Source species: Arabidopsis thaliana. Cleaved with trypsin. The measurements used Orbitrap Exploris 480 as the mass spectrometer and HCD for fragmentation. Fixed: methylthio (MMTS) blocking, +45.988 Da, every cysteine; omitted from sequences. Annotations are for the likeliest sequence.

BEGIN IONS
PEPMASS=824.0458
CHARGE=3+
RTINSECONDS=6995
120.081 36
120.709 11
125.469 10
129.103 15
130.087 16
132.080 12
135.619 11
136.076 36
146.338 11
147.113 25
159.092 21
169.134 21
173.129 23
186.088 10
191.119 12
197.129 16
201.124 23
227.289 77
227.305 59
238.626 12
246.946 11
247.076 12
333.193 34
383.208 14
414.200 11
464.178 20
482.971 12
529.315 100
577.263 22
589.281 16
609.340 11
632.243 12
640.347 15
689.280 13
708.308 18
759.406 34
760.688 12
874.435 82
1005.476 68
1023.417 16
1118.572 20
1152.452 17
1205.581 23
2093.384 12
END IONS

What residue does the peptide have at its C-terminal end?
Lysine, written K.

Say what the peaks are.
y1 +K at 147.113 | y2 +W at 333.193 | y4 +PV at 529.315 | y6 +TE at 759.406 | y7 +D at 874.435 | y8 +M at 1005.476 | y9 +L at 1118.572 | y10 +S at 1205.581 | b4 at 464.178 | b5 +L at 577.263 | b6 +M at 708.308 | b9 +DAE at 1023.417 | b10 +E at 1152.452 | y1-H2O at 129.103 | y1-NH3 at 130.087 | y5-H2O at 640.347 | int(PV-CO) at 169.134 | int(LS-CO) at 173.129 | int(GQ) at 186.088 | int(PV) at 197.129 | int(LS) at 201.124 | int(MD) at 247.076 | int(PVW) at 383.208 | int(DGQL) at 414.200 | immonium Y at 136.076 | immonium W at 159.092

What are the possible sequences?
#1 YDGQLMDAEELSLMDTEPVWK, firm, 99%

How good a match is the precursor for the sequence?
Referenced to the computed m/z of 824.0433, the error is +3.1 ppm.

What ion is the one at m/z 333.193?
That peak, m/z 333.193, is y2: the last 2 residues (WK), charge 1+.